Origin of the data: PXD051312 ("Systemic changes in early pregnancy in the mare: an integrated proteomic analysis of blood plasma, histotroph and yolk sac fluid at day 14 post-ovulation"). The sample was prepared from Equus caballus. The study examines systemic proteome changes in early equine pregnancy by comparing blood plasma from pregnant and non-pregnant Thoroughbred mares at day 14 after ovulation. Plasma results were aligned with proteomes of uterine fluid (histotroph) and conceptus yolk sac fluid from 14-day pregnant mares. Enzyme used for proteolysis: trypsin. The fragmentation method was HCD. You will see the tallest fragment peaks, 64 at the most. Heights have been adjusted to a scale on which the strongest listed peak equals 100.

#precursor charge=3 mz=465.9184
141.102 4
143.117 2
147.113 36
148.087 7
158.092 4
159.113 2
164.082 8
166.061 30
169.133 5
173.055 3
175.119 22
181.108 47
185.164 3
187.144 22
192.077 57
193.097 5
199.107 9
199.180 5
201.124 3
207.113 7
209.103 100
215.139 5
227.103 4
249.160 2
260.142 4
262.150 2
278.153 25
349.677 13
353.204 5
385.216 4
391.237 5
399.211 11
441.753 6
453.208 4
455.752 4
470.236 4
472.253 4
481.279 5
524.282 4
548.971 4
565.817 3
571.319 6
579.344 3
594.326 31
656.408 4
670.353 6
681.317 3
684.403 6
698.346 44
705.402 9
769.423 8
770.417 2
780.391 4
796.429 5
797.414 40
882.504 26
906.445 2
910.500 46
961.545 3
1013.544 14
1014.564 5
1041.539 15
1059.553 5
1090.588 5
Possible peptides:
  AHPESRVEVLMK | near certain
Modified residues: none; Chemical formula: C60H102N18O18S; Calculated mass: 1394.7340 Da; Error: -0.5 ppm; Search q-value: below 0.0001; Protein: Lactosylceramide 4-alpha-galactosyltransferase (A4GALT, A0A9L0SS06); Position in protein: 276-287; Measured neutral mass: 1394.733 Da
Ion assignments: 147.11 = y1 | 181.11 = a2 | 209.10 = b2 | 260.14 = y2-H2O | 278.15 = y2 | 391.24 = y3 | 470.24 = internal PESR | 472.25 = internal ESRV | 481.28 = y8^2 | 594.33 = y10^2 | 698.35 = internal PESRVE | 906.45 = b8 | 961.55 = y8 | 1090.59 = y9